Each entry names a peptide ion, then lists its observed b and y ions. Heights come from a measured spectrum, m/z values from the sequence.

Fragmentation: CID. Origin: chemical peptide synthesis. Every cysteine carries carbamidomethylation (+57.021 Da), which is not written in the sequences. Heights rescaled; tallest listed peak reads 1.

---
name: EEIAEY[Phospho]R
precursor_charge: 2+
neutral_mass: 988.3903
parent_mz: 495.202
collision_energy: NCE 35
moz: [175.12, 259.09, 309.62, 366.16, 372.18, 418.15, 443.21, 547.19, 572.26, 618.23, 731.31]
h: [0.02, 0.08, 0.01, 0.39, 0.07, 0.56, 0.03, 0.58, 0.02, 1.00, 0.17]
label: ["y1", "b2", "y4^2+", "y5^2+", "b3", "y2", "b4", "y3", "b5", "y4", "y5"]

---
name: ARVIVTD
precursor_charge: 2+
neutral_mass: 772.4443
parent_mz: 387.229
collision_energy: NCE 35
moz: [134.04, 228.15, 235.09, 320.71, 327.21, 334.16, 351.71, 440.30, 447.24, 539.37, 546.31, 640.41]
h: [0.24, 0.02, 0.64, 0.19, 0.02, 0.21, 0.02, 0.33, 0.01, 1.00, 0.03, 0.86]
label: ["y1", "b2", "y2", "b6^2+", "b3", "y3", "y6^2+", "b4", "y4", "b5", "y5", "b6"]

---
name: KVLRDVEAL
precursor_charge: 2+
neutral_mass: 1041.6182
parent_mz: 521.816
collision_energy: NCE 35
moz: [203.14, 228.17, 332.18, 341.25, 356.23, 420.75, 431.25, 456.27, 457.77, 497.36, 612.38, 702.38, 711.45, 815.46, 840.49, 911.53, 914.53]
h: [0.08, 0.02, 0.02, 0.01, 0.03, 0.34, 0.03, 1.00, 0.02, 0.04, 0.12, 0.04, 0.10, 0.26, 0.21, 0.10, 0.27]
label: ["y2", "b2", "y3", "b3", "b6^2+", "b7^2+", "y4", "b8^2+", "y8^2+", "b4", "b5", "y6", "b6", "y7", "b7", "b8", "y8"]

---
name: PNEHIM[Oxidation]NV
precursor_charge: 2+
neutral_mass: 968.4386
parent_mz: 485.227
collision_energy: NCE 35
moz: [212.10, 232.13, 315.16, 341.15, 369.67, 379.16, 426.69, 436.70, 478.20, 492.25, 591.29, 629.31, 738.32, 758.35, 852.37, 872.39]
h: [0.03, 0.10, 0.02, 0.04, 0.10, 0.22, 1.00, 0.09, 0.10, 0.03, 0.28, 0.04, 0.25, 0.02, 0.03, 0.03]
label: ["b2", "y2", "y5^2+", "b3", "b6^2+", "y3", "b7^2+", "y7^2+", "b4", "y4", "b5", "y5", "b6", "y6", "b7", "y7"]

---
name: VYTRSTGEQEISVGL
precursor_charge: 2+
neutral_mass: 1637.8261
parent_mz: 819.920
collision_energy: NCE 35
moz: [263.14, 288.19, 375.22, 447.72, 488.31, 511.75, 520.29, 576.27, 607.32, 617.35, 632.81, 638.33, 676.33, 688.85, 708.37, 725.86, 745.41, 754.37, 765.39, 770.39, 874.45, 894.43, 931.47, 1022.49, 1032.52, 1119.55, 1151.53, 1264.62, 1351.65, 1507.74]
h: [0.01, 0.10, 0.21, 0.03, 0.08, 0.04, 0.03, 0.24, 0.19, 0.09, 0.53, 0.05, 0.42, 0.10, 0.68, 0.58, 0.71, 1.00, 0.09, 0.25, 0.05, 0.14, 0.05, 0.22, 0.05, 0.01, 0.27, 0.94, 0.21, 0.01]
label: ["b2", "y3", "y4", "b8^2+", "y5", "b9^2+", "b4", "b10^2+", "b5", "y6", "b11^2+", "y12^2+", "b12^2+", "y13^2+", "b6", "b13^2+", "y7", "b14^2+", "b7", "y14^2+", "y8", "b8", "y9", "b9", "y10", "y11", "b10", "b11", "b12", "b14"]

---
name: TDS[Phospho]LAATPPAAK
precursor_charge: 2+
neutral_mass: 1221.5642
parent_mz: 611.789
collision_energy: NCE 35
moz: [217.08, 218.15, 384.08, 386.24, 483.29, 497.16, 503.75, 568.20, 584.34, 639.24, 655.38, 726.41, 740.29, 839.50, 1006.50, 1076.47]
h: [0.03, 0.02, 0.02, 0.02, 1.00, 0.01, 0.03, 0.13, 0.57, 0.01, 0.45, 0.24, 0.10, 0.03, 0.03, 0.01]
label: ["b2", "y2", "b3", "y4", "y5", "b4", "y10^2+", "b5", "y6", "b6", "y7", "y8", "b7", "y9", "y10", "b11"]

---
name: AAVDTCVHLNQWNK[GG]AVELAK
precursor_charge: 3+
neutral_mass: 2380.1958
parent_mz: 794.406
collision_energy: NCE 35
moz: [242.15, 315.69, 331.23, 357.18, 436.76, 458.22, 460.28, 484.24, 493.79, 541.26, 559.34, 586.82, 605.29, 618.26, 630.38, 650.85, 698.33, 707.88, 717.32, 755.35, 764.42, 832.95, 854.38, 872.52, 876.42, 882.48, 911.94, 961.47, 962.50, 967.47, 986.56, 1013.02, 1025.99, 1070.53, 1081.51, 1082.53, 1118.05, 1120.07, 1155.59, 1172.64, 1209.57, 1300.70, 1395.65, 1414.74, 1527.83]
h: [0.03, 0.03, 0.05, 0.07, 0.03, 0.05, 0.16, 0.05, 0.12, 0.05, 0.14, 0.16, 0.05, 0.09, 0.28, 0.09, 0.10, 0.38, 0.17, 0.16, 0.21, 0.29, 0.12, 0.17, 0.12, 0.38, 0.09, 0.12, 0.31, 0.10, 0.22, 0.95, 0.14, 1.00, 0.12, 0.28, 0.09, 0.84, 0.05, 0.07, 0.12, 0.03, 0.07, 0.03, 0.02]
label: ["b3", "y6^2+", "y3", "b4", "y7^2+", "b5", "y4", "b9^2+", "y8^2+", "b10^2+", "y5", "y9^2+", "b11^2+", "b6", "y6", "y10^2+", "b12^2+", "y11^2+", "b7", "b13^2+", "y12^2+", "y13^2+", "b8", "y7", "b14^2+", "y14^2+", "b15^2+", "b16^2+", "y15^2+", "b9", "y8", "y16^2+", "b17^2+", "y17^2+", "b10", "b18^2+", "b19^2+", "y18^2+", "y19^2+", "y9", "b11", "y10", "b12", "y11", "y12"]

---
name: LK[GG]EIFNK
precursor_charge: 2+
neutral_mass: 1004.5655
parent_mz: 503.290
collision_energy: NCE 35
moz: [147.11, 261.16, 299.68, 356.23, 373.22, 408.22, 430.24, 446.75, 485.27, 521.31, 598.36, 650.35, 745.42, 859.47, 892.49]
h: [0.02, 0.19, 0.01, 0.21, 0.11, 0.32, 0.01, 0.83, 0.42, 0.20, 0.19, 1.00, 0.22, 0.11, 0.10]
label: ["y1", "y2", "b4^2+", "b2", "b5^2+", "y3", "b6^2+", "y6^2+", "b3", "y4", "b4", "y5", "b5", "b6", "y6"]

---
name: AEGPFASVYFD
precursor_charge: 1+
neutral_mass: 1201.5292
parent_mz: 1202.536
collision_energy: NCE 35
moz: [444.18, 502.23, 543.24, 573.27, 630.28, 660.30, 701.31, 759.37, 922.43, 945.44, 1002.46, 1069.50, 1131.50]
h: [0.02, 0.10, 0.02, 0.16, 0.03, 0.11, 0.03, 0.48, 0.65, 0.16, 0.53, 1.00, 0.01]
label: ["y3", "b5", "y4", "b6", "y5", "b7", "y6", "b8", "b9", "y8", "y9", "b10", "y10"]

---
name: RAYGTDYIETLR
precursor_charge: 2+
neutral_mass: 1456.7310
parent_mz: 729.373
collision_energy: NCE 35
moz: [288.20, 389.25, 414.19, 448.23, 470.73, 518.29, 535.25, 549.28, 585.77, 615.80, 631.38, 664.30, 794.44, 827.37, 909.47, 940.45, 1010.52, 1067.54, 1069.49, 1170.54, 1230.60, 1283.63, 1301.64]
h: [0.03, 0.18, 0.01, 0.01, 0.02, 0.03, 0.01, 0.03, 0.01, 0.04, 0.03, 0.92, 1.00, 0.12, 0.04, 0.15, 0.03, 0.06, 0.35, 0.08, 0.11, 0.16, 0.17]
label: ["y2", "y3", "b7^2+", "b4", "b8^2+", "y4", "b9^2+", "b5", "b10^2+", "y10^2+", "y5", "b6", "y6", "b7", "y7", "b8", "y8", "y9", "b9", "b10", "y10", "b11", "y11"]